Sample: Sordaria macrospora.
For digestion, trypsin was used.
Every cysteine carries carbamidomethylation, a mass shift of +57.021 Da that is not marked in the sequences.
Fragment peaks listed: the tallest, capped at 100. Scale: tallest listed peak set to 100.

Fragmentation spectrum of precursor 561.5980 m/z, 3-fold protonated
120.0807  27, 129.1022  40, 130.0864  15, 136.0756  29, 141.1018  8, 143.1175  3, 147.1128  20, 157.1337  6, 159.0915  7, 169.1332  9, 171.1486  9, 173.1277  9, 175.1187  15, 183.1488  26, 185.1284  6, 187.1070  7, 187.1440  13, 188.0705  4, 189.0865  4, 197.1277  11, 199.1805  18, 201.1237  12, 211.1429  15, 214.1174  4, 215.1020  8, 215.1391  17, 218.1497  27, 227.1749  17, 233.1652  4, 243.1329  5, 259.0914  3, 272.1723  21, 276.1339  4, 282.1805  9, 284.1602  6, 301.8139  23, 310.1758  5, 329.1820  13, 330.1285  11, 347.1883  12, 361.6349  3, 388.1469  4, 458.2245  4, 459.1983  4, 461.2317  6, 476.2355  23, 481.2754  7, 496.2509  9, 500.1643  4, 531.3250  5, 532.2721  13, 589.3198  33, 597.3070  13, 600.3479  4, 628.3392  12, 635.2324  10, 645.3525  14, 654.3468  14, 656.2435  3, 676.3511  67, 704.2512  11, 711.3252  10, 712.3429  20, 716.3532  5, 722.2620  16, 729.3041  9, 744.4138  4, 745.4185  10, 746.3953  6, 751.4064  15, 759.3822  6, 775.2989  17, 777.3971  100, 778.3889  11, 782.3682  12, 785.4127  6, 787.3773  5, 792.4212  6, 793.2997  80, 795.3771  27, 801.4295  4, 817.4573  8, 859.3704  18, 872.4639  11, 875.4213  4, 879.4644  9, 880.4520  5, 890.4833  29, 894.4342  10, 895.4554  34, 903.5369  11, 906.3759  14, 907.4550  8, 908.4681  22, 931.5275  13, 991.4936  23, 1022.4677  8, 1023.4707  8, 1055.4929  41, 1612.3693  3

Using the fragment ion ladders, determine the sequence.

With m/z 561.5980 and charge 3+, the precursor has a neutral mass of 1681.772 Da.

y series, C-terminal end first, starting from the mass of water plus a proton (19.018):
y1 147.1128: +128.0950 = K
y2 218.1497: +71.0369 = A
y3 347.1883: +129.0386 = E
y4 476.2355: +129.0472 = E
y5 589.3198: +113.0843 = L/I
y6 676.3511: +87.0313 = S
y7 777.3971: +101.0460 = T
y8 890.4833: +113.0862 = L/I
Delta mass, final y ion to intact peptide (MH+): 792.30 = a gap of unknown composition

b ladder from the N-terminus, baseline proton = 1.007:
b2 276.1339: +275.1266 = a gap that fits F + Q, or K + M(+15.99) (order open)
b? 635.2324: +359.0985 = a gap of unknown composition
b? 722.2620: +87.0296 = S
b? 793.2997: +71.0377 = A
b? 906.3759: +113.0762 = L/I

That gives [gap 275.1266][gap 359.0985]SALTSLEEAK; these steps do not settle the rest. Each L may be isoleucine.

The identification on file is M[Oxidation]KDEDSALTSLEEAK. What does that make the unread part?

- M[Oxidation]K: calculated 275.130, observed 275.1266
- DED: calculated 359.096, observed 359.0985
Its calculated mass is 1681.772 Da, and the precursor gives 1681.772.

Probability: 99%
Explained peaks: 777.3971 [y7]; 793.2997 [b7]; 676.3511 [y6]; 129.1022 [y1-H2O]; 589.3198 [y5]; 890.4833 [y8]; 218.1497 [y2]; 476.2355 [y4]; 147.1128 [y1]; 775.2989 [b7-H2O]; 722.2620 [b6]; 130.0864 [y1-NH3]; 906.3759 [b8]; 329.1820 [y3-H2O]; 201.1237 [y2-NH3]; 347.1883 [y3]; 704.2512 [b6-H2O]; 872.4639 [y8-H2O]; 330.1285 [int EEA]; 635.2324 [b5]; 729.3041 [b7-CH4SO]; 759.3822 [y7-H2O]; 388.1469 [b7-H2O++]; 276.1339 [b2]; 458.2245 [y4-H2O]; 361.6349 [b6++]